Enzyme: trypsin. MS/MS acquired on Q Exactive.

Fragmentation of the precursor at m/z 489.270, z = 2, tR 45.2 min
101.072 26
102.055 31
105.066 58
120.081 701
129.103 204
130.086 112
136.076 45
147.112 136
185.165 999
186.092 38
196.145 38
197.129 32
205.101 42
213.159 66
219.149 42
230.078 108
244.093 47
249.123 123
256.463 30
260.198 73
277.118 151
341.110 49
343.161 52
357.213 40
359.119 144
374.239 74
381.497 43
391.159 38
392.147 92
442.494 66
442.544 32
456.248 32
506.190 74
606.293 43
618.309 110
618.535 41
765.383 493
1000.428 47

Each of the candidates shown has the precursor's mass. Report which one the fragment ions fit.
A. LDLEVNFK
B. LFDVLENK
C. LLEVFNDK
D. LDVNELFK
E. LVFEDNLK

Option E.

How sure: 99%
Annotation: 102.055 [imm. E], 120.081 [imm. F], 129.103 [y1-H2O], 130.086 [y1-NH3], 147.112 [y1], 185.165 [a2], 213.159 [b2], 230.078 [int(DN)], 249.123 [int(FE-CO)], 260.198 [y2], 277.118 [int(FE)], 341.110 [int(EDN-H2O)], 343.161 [int(DNL)], 357.213 [y3-NH3], 359.119 [int(EDN)], 374.239 [y3], 392.147 [int(FED)], 506.190 [int(FEDN)], 618.309 [y5], 765.383 [y6]